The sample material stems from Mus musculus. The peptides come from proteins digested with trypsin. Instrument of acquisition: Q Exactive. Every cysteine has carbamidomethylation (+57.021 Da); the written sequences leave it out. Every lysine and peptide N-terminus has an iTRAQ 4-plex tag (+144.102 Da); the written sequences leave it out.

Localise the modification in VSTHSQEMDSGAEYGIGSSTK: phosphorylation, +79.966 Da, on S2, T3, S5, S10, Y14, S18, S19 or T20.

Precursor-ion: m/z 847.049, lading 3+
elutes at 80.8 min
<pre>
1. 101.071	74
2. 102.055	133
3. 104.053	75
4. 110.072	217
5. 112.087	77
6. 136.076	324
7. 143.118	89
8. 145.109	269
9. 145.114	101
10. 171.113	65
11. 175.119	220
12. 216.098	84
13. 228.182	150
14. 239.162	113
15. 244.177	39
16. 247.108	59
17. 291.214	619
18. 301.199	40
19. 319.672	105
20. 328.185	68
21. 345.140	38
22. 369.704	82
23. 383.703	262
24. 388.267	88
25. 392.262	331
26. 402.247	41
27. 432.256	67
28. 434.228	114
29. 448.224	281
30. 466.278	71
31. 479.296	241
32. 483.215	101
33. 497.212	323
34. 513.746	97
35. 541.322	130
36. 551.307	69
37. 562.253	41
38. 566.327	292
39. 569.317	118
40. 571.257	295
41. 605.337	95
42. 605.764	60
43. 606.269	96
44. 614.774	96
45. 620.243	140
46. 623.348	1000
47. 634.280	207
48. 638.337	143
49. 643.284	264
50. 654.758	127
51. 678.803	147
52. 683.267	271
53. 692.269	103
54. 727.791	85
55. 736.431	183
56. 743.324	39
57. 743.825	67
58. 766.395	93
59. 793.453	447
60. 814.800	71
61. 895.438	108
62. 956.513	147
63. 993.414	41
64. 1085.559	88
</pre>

The modification must be on S5, not on T3, to fit b3 at 432.256 and b4 at 569.317. The ions b3 at 432.256 and b4 at 569.317 fit S5 and not S2. Ion evidence (b7^2 at 497.212, b9^2 at 620.243 and b7 at 993.414) fits S5, not S10. The modification is on S5: VSTHS(+79.97)QEMDSGAEYGIGSSTK.

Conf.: 0.99
Peak assignments: 623.348 y5, 291.214 y1, 793.453 y7, 392.262 y2, 136.076 immonium Y, 497.212 b7^2, 571.257 b9-H3PO4^2, 566.327 y4, 448.224 b7-H3PO4^2, 683.267 b11-H2O^2, 145.109 tag ion, 643.284 b11-H3PO4^2, 383.703 b6-H3PO4^2, 479.296 y3, 110.072 immonium H, 736.431 y6, 956.513 y8, 678.803 b12-H3PO4^2, 638.337 b5-H3PO4, 620.243 b9^2, 102.055 immonium E, 541.322 a4, 654.758 b10-H2O^2, 569.317 b4, 895.438 b7-H3PO4, 319.672 b5-H3PO4^2, 692.269 b11^2, 513.746 b8-H3PO4^2, 614.774 b10-H3PO4^2, 605.337 y5-H2O, 766.395 b6-H3PO4, 143.118 internal GI-CO, 1085.559 y9, 727.791 b12^2, 216.098 internal SGA, 104.053 immonium M, 101.071 immonium Q, 551.307 b4-H2O, 743.825 b13-H3PO4^2 M+1, 432.256 b3, 171.113 internal GI, 993.414 b7, 244.177 b1, 743.324 b13-H3PO4^2, 345.140 internal SGAE